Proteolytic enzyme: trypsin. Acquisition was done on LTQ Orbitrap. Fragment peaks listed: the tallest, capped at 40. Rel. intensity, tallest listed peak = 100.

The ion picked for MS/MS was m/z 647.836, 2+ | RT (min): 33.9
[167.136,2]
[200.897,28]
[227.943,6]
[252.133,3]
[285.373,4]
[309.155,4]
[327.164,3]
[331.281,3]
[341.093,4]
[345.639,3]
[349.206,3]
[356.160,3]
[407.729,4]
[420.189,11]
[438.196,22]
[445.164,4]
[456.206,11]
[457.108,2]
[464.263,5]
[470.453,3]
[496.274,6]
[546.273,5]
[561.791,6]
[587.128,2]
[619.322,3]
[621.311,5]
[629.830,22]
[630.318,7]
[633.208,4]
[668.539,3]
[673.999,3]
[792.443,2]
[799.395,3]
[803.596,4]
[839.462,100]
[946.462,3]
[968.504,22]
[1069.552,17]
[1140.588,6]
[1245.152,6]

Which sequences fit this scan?
GPATEPVFFTTK (99%)

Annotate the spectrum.
ion	m/z
y(7)	839.46
b(5)-H2O	438.20
y(8)	968.50
y(9)	1069.55
b(5)	456.21
y(10)-H2O²⁺	561.79
y(10)	1140.59
y(4)	496.27
b(4)-H2O	309.16
b(4)	327.16
y(3)	349.21
y(11)²⁺	619.32
b(8)	799.40
b(9)	946.46

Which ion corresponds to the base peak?
Ion: y(7). m/z: 839.462. Corresponds to the last 7 residues (PVFFTTK), charge 1+.

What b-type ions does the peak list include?
b4, b5, b8 and b9.

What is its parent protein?
protein-tyrosine-phosphatase (A0A8R1WPE9), residues 198 to 209.

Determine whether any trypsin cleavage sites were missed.
Missed sites: 0.